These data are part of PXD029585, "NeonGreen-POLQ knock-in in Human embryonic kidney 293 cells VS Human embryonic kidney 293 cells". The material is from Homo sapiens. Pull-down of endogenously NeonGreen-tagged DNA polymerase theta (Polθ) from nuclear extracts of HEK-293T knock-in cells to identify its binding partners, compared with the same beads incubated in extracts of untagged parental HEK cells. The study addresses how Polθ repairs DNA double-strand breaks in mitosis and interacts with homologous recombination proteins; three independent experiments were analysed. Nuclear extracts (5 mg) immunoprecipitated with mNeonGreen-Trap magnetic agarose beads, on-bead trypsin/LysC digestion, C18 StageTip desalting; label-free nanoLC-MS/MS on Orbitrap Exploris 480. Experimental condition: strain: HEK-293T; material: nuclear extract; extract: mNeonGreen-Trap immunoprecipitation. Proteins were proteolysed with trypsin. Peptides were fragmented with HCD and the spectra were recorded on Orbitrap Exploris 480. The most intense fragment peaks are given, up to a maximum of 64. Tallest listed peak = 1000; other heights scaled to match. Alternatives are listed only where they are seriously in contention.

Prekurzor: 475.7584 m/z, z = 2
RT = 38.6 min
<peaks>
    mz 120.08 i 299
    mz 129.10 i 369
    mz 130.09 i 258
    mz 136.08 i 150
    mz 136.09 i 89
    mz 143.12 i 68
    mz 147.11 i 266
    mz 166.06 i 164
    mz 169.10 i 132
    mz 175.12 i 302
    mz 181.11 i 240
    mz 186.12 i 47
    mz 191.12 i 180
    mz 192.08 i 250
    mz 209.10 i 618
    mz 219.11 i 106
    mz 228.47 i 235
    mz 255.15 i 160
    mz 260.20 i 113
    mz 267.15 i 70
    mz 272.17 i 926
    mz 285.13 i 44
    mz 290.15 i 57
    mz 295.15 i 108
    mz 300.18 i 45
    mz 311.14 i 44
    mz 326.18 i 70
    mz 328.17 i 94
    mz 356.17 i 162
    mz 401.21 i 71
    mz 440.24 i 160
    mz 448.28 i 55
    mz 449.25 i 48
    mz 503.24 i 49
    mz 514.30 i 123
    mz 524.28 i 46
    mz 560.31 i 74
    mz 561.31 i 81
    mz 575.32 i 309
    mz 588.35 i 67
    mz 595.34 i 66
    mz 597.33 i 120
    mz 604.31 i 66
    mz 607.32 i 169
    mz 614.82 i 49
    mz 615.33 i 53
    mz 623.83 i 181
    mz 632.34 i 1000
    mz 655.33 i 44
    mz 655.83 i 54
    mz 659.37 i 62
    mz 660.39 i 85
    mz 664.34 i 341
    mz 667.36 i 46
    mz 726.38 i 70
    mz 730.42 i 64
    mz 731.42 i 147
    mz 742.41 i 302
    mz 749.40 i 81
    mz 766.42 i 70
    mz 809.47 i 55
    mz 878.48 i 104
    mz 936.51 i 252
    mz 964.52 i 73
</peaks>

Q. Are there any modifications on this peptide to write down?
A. None to report.

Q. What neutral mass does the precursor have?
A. Result 949.502 Da; calc: (m/z − 1.00728) × 2.

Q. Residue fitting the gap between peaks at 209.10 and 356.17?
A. Observed 147.07, residue mass 147.07, matched to phenylalanine (F).

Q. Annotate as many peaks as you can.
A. y(1)+ +K at 147.11, y(2)+ +L at 260.20, y(4)+ +ST at 448.28, y(5)+ +F at 595.34, y(6)+ +F at 742.41, y(7)++ +H at 440.24, b(2)+ +AH at 209.10, b(3)+ +F at 356.17, b(4)+ +F at 503.24, y(1)-H2O+ at 129.10, y(1)-NH3+ at 130.09, a(2)+ at 181.11, a(3)+ at 328.17, F immonium at 120.08

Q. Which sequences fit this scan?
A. AHFFSTLK (secure, 99%)

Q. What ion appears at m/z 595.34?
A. m/z 595.34 represents y(5)+, namely the last 5 residues (FSTLK), charge 1+.

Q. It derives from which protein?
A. Acylglycerol kinase, mitochondrial (AGK, Q53H12), residues 235 to 242.